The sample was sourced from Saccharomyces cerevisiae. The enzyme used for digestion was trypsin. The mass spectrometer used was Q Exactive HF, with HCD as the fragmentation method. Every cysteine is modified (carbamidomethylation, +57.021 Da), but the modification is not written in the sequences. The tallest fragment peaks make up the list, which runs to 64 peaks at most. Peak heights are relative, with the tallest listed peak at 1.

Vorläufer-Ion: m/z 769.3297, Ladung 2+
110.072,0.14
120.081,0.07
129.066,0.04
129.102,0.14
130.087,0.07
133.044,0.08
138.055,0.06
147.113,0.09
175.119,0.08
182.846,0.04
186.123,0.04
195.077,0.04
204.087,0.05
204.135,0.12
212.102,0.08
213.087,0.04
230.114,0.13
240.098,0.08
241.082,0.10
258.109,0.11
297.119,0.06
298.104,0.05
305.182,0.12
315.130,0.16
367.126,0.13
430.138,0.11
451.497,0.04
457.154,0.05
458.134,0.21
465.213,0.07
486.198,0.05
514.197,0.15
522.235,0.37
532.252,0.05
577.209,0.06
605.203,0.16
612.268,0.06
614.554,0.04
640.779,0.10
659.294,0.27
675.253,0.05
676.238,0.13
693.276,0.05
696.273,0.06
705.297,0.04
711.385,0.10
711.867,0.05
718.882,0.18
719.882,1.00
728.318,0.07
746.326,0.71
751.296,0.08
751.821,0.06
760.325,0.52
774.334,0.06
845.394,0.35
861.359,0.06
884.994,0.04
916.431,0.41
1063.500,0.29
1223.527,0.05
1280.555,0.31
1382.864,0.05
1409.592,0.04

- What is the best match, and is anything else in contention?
  1. QEGCFAVSHGCTGK | 99%

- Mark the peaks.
  746.326: y7; 760.325: p-18(2+); 916.431: y9; 522.235: y5; 845.394: y8; 1280.555: y12; 1063.500: y10; 659.294: y6; 458.134: b4-17; 315.130: b3; 605.203: b5-17; 129.102: y1-18; 110.072: immonium H; 230.114: a2; 676.238: b6-17; 204.135: y2; 305.182: y3; 258.109: b2; 241.082: b2-17; 640.779: y12(2+); 147.113: y1; 133.044: immonium C(cam); 240.098: b2-18; 130.087: y1-17; 728.318: y7-18; 465.213: y4; 120.081: immonium F; 696.273: b13(2+); 297.119: b3-18; 774.334: b7-18; 861.359: b8-18; 612.268: y11(2+); 1223.527: y11; 675.253: b6-18; 298.104: b3-17; 457.154: b4-18; 532.252: y10(2+); 1409.592: y13; 186.123: y2-18; 705.297: y13(2+)